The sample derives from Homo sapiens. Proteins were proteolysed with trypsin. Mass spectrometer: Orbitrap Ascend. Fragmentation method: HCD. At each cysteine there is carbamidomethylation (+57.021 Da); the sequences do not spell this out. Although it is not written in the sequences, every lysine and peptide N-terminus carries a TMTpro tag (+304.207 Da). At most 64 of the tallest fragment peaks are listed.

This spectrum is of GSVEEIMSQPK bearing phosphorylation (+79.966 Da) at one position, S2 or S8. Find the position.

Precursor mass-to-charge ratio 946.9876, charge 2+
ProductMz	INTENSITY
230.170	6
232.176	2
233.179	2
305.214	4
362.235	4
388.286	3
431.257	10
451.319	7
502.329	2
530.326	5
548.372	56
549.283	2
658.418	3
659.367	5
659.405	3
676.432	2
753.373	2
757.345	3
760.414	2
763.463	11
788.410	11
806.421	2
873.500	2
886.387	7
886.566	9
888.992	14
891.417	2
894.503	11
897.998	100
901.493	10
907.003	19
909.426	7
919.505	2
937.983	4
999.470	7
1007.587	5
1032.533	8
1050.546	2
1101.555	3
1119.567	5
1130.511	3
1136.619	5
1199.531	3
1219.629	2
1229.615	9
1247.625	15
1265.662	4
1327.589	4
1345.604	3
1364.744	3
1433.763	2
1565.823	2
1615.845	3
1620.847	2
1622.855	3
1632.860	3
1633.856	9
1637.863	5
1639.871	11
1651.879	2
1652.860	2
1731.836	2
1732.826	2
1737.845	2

Supporting ion data: y4+ at 763.463, b5+ at 886.387 and y5+ at 894.503. Fit: S2, not S8. The site is S2, that is, GS(+79.97)VEEIMSQPK.

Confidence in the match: 99%
Assigned peaks: y1+ (451.319), y2+ (548.372), y3+ (676.432), y4+ (763.463), y5+ (894.503), y6+ (1007.587), y7+ (1136.619), y8+ (1265.662), y9+ (1364.744), b1+ (362.235), b4+ (757.345), b5+ (886.387), b6+ (999.470), b7+ (1130.511), b9+ (1345.604), y3-H2O+ (658.418), y3-NH3+ (659.405), y10-H3PO4+ (1433.763), b2-H3PO4+ (431.257), b3-H3PO4+ (530.326), b4-H3PO4+ (659.367), b5-H3PO4+ (788.410), b6-H3PO4+ (901.493), b7-H3PO4+ (1032.533), b8-H3PO4+ (1119.567), b8-H2O+ (1199.531), b9-H3PO4+ (1247.625), b9-H2O+ (1327.589), precursor-H3PO4++ (897.998), precursor-H2O++ (937.983), whole tag (305.214)